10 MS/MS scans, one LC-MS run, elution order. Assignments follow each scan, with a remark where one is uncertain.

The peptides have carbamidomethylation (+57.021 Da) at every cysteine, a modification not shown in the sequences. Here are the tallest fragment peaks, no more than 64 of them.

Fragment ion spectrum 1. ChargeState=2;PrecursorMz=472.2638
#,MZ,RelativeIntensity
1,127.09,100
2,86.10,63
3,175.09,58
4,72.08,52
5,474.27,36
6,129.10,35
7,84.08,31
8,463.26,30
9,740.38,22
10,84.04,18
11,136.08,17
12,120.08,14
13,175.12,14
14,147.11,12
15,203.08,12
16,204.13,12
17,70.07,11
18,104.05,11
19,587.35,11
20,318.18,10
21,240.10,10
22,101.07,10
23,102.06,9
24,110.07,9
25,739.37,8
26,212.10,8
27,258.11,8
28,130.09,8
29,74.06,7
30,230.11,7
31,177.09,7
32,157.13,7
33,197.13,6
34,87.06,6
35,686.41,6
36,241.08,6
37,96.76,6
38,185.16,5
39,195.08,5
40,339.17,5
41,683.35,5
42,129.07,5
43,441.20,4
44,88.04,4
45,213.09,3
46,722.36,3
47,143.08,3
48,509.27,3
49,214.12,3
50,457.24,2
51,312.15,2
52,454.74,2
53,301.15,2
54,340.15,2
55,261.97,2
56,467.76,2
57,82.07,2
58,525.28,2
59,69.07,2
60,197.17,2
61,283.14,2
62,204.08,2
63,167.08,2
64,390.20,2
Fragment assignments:
147.11: y1+ +K
204.13: y2+ +G
318.18: y3+ +N
474.27: y5+ +GV
587.35: y6+ +I
686.41: y7+ +V
258.11: b2+ +QE
129.10: y1-H2O+
130.09: y1-NH3+
301.15: y3-NH3+
457.24: y5-NH3+
240.10: b2-H2O+
241.08: b2-NH3+
339.17: b3-H2O+
340.15: b3-NH3+
509.27: b5-H2O+
101.07: a1+
230.11: a2+
463.26: prec-H2O++
72.08: immonium V
84.04: immonium E-H2O
84.08: immonium K-NH3
86.10: immonium L/I
87.06: immonium N
102.06: immonium E
Leading candidate: QEVIGVNGK 0.99
Mass error: -0.4 ppm; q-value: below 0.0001; Protein match: Small ribosomal subunit protein RACK1 (TRIADDRAFT_37621, B3RW27)

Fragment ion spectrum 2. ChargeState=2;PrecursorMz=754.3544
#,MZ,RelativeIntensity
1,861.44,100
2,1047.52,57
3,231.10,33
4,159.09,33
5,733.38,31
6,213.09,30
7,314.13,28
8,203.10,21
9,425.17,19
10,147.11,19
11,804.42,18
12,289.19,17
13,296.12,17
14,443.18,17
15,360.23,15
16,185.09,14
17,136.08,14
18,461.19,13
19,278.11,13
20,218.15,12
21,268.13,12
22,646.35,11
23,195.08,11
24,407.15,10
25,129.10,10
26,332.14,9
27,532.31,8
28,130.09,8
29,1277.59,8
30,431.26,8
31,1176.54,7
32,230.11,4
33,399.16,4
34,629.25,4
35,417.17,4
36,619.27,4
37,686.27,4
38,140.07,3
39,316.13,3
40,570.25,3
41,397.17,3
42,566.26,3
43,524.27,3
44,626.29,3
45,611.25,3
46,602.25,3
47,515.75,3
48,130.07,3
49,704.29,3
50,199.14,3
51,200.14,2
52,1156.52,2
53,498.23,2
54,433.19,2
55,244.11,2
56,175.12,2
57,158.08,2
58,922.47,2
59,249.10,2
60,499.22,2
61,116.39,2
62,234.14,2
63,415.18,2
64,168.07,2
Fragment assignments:
147.11: y1+ +K
218.15: y2+ +A
289.19: y3+ +A
360.23: y4+ +A
431.26: y5+ +A
532.31: y6+ +T
646.35: y7+ +N
733.38: y8+ +S
804.42: y9+ +A
861.44: y10+ +G
1047.52: y11+ +W
524.27: y11++
231.10: b2+ +ET
332.14: b3+ +T
461.19: b4+ +E
704.29: b6+ +WG
129.10: y1-H2O+
130.09: y1-NH3+
200.14: y2-H2O+
515.75: y11-NH3++
213.09: b2-H2O+
314.13: b3-H2O+
443.18: b4-H2O+
203.10: a2+
433.19: a4+
244.11: internal WG
316.13: internal EW
417.17: internal TEW
159.09: immonium W
Leading candidate: ETTEWGASNTAAAAK 0.99
Mass error: -0.5 ppm; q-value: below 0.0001; Protein match: Small ribosomal subunit protein uS2 (TRIADDRAFT_49917, B3RPX6)

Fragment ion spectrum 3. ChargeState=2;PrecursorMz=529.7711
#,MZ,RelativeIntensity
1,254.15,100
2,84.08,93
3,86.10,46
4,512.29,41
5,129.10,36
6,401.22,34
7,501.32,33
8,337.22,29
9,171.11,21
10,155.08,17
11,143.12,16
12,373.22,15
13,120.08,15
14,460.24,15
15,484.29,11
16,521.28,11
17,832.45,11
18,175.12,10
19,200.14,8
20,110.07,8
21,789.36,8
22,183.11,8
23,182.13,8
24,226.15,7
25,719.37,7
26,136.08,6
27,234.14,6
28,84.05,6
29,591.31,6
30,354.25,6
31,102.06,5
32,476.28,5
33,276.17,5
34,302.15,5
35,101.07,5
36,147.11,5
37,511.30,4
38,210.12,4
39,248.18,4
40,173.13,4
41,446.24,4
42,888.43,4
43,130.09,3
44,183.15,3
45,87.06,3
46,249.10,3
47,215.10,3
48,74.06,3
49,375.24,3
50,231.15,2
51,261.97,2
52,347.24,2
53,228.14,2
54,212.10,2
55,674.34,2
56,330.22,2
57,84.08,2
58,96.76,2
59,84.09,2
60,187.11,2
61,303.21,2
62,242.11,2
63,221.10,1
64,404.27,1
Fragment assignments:
147.11: y1+ +K
234.14: y2+ +S
460.24: y4+ +PE
674.34: y6+ +VD
789.36: y7+ +D
888.43: y8+ +V
171.11: b2+ +VA
129.10: y1-H2O+
130.09: y1-NH3+
143.12: a2+
84.05: immonium E-H2O
84.08: immonium K-NH3
102.06: immonium E
Leading candidate: VAVDVDPESK 0.90
Mass error: -1.4 ppm; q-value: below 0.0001; Protein match: Aconitate hydratase, mitochondrial (TRIADDRAFT_35443, B3RMW1)
Looks chimeric with: QVLQDTSLR, 2+, precursor 530.29. Ions: y1+ 175.12, b2+ 228.14, y3+ 375.24, y4+ 476.28, y5+ 591.31, y6+ 719.37, y7+ 832.45

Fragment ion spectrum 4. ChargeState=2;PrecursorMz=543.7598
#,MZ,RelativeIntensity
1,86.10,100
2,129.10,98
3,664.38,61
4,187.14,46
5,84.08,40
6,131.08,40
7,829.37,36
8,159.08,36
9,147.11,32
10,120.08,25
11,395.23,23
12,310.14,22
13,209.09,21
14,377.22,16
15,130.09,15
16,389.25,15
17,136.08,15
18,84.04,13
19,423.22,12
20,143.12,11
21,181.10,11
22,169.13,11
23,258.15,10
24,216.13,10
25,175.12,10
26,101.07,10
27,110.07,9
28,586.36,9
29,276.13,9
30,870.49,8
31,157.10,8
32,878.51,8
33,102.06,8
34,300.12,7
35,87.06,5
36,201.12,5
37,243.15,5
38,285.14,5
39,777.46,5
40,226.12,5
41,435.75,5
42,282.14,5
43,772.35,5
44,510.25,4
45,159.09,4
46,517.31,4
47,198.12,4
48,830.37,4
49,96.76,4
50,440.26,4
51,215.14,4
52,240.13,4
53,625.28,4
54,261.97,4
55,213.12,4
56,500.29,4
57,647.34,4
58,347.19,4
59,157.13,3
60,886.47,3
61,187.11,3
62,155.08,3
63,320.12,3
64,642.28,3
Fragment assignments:
147.11: y1+ +K
347.19: y3+ +AE
625.28: y5+ +DY
772.35: y6+ +F
829.37: y7+ +G
159.08: b2+ +SA
258.15: b3+ +V
129.10: y1-H2O+
130.09: y1-NH3+
240.13: b3-H2O+
131.08: a2+
320.12: internal GFD
84.04: immonium E-H2O
84.08: immonium K-NH3
102.06: immonium E
120.08: immonium F
136.08: immonium Y
Leading candidate: SAVGFDYAEK 0.99
Mass error: +1.9 ppm; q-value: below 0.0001; Protein match: Src substrate cortactin (TRIADDRAFT_21918, B3RT04)

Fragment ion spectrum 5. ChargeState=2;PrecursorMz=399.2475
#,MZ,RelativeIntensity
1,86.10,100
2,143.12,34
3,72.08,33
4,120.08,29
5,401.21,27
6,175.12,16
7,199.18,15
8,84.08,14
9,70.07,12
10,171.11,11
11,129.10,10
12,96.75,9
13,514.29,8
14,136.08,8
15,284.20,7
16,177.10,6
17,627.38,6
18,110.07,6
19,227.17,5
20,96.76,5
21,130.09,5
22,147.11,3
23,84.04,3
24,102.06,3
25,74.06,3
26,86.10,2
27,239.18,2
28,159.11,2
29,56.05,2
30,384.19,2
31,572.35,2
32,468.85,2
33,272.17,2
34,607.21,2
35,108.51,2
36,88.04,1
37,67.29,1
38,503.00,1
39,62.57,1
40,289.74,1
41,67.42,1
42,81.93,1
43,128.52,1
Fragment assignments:
175.12: y1+ +R
401.21: y3+ +PE
514.29: y4+ +L
627.38: y5+ +L
171.11: b2+ +GL
284.20: b3+ +L
384.19: y3-NH3+
143.12: a2+
199.18: internal LL-CO
227.17: internal LL
70.07: immonium P
84.04: immonium E-H2O
86.10: immonium L/I
102.06: immonium E
Leading candidate: GLLLPER 0.90
Mass error: -0.3 ppm; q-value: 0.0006; Protein match: Tubulin-specific chaperone D (TRIADDRAFT_21306, B3RN09)

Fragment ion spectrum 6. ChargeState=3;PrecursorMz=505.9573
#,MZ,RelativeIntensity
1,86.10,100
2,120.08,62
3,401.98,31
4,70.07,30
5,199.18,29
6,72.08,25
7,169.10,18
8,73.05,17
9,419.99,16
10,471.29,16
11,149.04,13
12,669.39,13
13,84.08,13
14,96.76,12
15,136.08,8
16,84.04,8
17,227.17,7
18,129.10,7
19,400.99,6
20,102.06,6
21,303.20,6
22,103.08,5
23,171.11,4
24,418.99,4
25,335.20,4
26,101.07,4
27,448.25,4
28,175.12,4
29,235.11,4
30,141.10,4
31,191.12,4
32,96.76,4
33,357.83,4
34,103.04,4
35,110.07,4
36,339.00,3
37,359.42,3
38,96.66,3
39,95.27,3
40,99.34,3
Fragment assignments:
303.20: y3+ +VGK
471.29: y5+ +PA
669.39: y7+ +PT
335.20: y7++
227.17: b2+ +LI
129.10: y1-H2O+
199.18: a2+
141.10: internal PA-CO
169.10: internal PA
171.11: internal AV
235.11: internal FS
70.07: immonium P
72.08: immonium V
84.08: immonium K-NH3
86.10: immonium L/I
120.08: immonium F
Leading candidate: LIFSPAFAPTPAVGK 0.90
Mass error: +0.2 ppm; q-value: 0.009; Protein match: MAM domain-containing protein (TRIADDRAFT_59475, B3S5U1)

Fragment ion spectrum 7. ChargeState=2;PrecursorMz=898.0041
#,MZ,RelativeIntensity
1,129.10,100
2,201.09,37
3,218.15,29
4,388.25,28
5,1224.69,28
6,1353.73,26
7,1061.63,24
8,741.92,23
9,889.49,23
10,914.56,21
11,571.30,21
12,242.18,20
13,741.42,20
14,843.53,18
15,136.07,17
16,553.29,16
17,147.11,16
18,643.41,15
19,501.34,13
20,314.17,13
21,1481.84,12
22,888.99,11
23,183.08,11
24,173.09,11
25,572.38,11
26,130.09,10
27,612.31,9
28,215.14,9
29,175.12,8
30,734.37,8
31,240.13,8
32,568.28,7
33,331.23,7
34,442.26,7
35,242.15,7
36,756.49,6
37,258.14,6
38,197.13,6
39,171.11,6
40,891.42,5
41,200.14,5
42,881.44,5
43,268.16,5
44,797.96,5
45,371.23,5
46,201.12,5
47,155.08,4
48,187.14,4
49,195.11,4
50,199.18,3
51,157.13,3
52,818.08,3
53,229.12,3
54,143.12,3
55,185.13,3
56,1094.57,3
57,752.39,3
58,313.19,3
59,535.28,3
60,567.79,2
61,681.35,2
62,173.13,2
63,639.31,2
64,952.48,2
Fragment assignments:
147.11: y1+ +K
218.15: y2+ +A
331.23: y3+ +I
388.25: y4+ +G
501.34: y5+ +L
643.41: y7+ +AA
756.49: y8+ +L
843.53: y9+ +S
914.56: y10+ +A
1061.63: y11+ +F
1224.69: y12+ +Y
1353.73: y13+ +E
1481.84: y14+ +K
741.42: y14++
797.96: y15++ +I
201.09: b2+ +EA
314.17: b3+ +I
442.26: b4+ +K
571.30: b5+ +E
734.37: b6+ +Y
881.44: b7+ +F
952.48: b8+ +A
612.31: b11++ +SLA
129.10: y1-H2O+
130.09: y1-NH3+
200.14: y2-H2O+
201.12: y2-NH3+
371.23: y4-NH3+
183.08: b2-H2O+
553.29: b5-H2O+
567.79: b10-H2O++
568.28: b10-NH3++
639.31: b12-NH3++
173.09: a2+
888.99: prec-H2O++
889.49: prec-NH3++
143.12: internal LG-CO
157.13: internal AI-CO
171.11: internal LG
185.13: internal AI
240.13: internal KE-H2O
242.15: internal ALG
242.18: internal IK
258.14: internal KE
313.19: internal AALG
136.07: immonium Y
741.92: y14++ isotope
Leading candidate: EAIKEYFASLAALGIAK 0.99
Mass error: +0.5 ppm; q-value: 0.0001; Protein match: SnoaL-like domain-containing protein (TRIADDRAFT_63888, B3RW03)

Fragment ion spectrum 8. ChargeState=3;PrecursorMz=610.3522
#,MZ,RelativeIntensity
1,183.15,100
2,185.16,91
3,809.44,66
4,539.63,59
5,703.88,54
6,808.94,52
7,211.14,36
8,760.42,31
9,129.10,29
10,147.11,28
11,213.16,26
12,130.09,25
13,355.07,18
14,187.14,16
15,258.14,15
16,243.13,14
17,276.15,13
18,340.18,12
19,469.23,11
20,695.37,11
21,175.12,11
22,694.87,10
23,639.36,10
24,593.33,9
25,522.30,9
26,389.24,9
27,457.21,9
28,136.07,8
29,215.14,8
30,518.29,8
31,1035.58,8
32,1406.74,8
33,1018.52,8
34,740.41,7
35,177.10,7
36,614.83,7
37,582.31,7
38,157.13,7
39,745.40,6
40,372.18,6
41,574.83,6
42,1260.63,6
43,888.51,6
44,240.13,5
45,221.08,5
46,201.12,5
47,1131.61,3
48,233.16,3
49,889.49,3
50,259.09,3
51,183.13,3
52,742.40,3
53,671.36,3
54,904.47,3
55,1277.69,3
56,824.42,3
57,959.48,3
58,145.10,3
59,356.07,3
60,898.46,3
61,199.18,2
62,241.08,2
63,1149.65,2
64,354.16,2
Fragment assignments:
147.11: y1+ +K
276.15: y2+ +E
389.24: y3+ +L
888.51: y7+
1035.58: y8+ +F
574.83: y9++ +L
1277.69: y10+ +E
639.36: y10++
1406.74: y11+ +E
703.88: y11++
760.42: y12++ +I
808.94: y13++ +P
539.63: y13+++
213.16: b2+ +IV
129.10: y1-H2O+
130.09: y1-NH3+
258.14: y2-H2O+
694.87: y11-H2O++
695.37: y11-NH3++
185.16: a2+
183.15: internal PI-CO
211.14: internal PI
215.14: internal IE-CO
241.08: internal EE-H2O
243.13: internal IE
259.09: internal EE
340.18: internal PIE
354.16: internal IEE-H2O
372.18: internal IEE
469.23: internal PIEE
582.31: internal PIEEL
809.44: y13++ isotope
Leading candidate: IVPIEELFTRLELEK 0.99
Mass error: +0.1 ppm; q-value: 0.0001; Protein match: Death domain-containing protein (TRIADDRAFT_59584, B3S5E1)

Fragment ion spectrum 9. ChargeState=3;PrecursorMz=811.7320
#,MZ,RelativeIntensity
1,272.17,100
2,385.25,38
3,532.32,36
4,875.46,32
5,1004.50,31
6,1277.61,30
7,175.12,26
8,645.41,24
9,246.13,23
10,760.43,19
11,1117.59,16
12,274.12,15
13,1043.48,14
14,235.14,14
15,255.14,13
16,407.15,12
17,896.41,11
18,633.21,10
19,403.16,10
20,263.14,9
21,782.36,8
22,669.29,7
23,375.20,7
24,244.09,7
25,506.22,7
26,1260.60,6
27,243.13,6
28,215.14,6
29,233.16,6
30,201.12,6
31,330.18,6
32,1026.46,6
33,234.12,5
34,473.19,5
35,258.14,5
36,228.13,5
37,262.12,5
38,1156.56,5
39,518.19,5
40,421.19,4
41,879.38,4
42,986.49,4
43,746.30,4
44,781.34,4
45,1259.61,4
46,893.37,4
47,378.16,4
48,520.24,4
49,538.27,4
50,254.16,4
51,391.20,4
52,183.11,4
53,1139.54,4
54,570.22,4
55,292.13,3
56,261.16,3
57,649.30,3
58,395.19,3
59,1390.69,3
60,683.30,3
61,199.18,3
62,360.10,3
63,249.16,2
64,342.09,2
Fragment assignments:
175.12: y1+ +R
272.17: y2+ +P
385.25: y3+ +I
532.32: y4+ +F
645.41: y5+ +L
760.43: y6+ +D
875.46: y7+ +D
1004.50: y8+ +E
1117.59: y9+ +L
1277.61: y10+ +C
1390.69: y11+ +I
263.14: b2+ +VY
378.16: b3+ +D
506.22: b4+ +Q
669.29: b5+ +Y
782.36: b6+ +L
896.41: b7+ +N
1043.48: b8+ +F
1156.56: b9+ +I
254.16: y2-H2O+
255.14: y2-NH3+
986.49: y8-H2O+
1259.61: y10-H2O+
879.38: b7-NH3+
1026.46: b8-NH3+
1139.54: b9-NH3+
235.14: a2+
215.14: internal LE-CO
228.13: internal LN
233.16: internal FI-CO
234.12: internal NF-CO
243.13: internal LE
244.09: internal DQ
246.13: internal IC-CO
261.16: internal FI
262.12: internal NF
274.12: internal IC
292.13: internal QY
342.09: internal EDD-H2O
360.10: internal EDD
375.20: internal LNF
391.20: internal YLN
403.16: internal CLE
407.15: internal YDQ
421.19: internal FIC
473.19: internal LEDD
518.19: internal CLED
520.24: internal DQYL
538.27: internal YLNF
570.22: internal YDQY
Leading candidate: VYDQYLNFICLEDDLFIPR 0.99
Mass error: +0.8 ppm; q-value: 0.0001; Protein match: Sec1 family domain-containing protein 1 (TRIADDRAFT_57033, B3S0F8)

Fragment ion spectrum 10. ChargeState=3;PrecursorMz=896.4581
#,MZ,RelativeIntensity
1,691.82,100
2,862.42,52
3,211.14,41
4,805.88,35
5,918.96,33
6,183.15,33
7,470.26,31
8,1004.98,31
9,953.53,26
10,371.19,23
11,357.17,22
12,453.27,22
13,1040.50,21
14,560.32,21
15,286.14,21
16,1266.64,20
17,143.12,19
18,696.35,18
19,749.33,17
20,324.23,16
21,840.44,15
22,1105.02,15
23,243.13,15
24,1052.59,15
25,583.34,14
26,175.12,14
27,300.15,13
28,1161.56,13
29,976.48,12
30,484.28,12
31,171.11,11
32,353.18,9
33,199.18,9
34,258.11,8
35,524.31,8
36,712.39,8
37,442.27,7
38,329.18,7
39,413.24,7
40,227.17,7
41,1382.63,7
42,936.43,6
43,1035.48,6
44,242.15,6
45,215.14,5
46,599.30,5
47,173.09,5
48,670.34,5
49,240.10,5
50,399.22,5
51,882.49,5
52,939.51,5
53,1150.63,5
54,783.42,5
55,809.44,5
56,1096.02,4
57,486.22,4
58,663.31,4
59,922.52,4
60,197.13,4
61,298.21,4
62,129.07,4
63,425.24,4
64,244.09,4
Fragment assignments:
936.43: y8+
242.15: b2+ +IQ
670.34: b12++
Leading candidate: IQADYHNLIGITAELVDVMEDSIK 0.60; else LENSIDSSMEKLAISDRGHIIDSR isolated at M+1 0.05; else other 0.35
Looks chimeric with: AVDALIEQLVPLLEAGDIIIDGGNSQYTDTQRR, 4+, precursor 896.72. Ions: b2+ 171.11, y1+ 175.12, b3+ 286.14, b4+ 357.17, b5+ 470.26, y4+ 560.32, b6+ 583.34, b7+ 712.39, b8+ 840.44, b9+ 953.53, b10+ 1052.59

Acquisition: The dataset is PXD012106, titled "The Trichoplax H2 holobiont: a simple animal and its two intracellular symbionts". Source organism: Trichoplax sp. H2. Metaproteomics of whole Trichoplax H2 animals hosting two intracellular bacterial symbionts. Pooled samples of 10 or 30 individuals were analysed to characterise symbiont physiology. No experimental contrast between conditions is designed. Recorded for this sample: material: whole animals. The enzyme used for digestion was trypsin. Fragmentation by HCD; spectra measured on Q Exactive.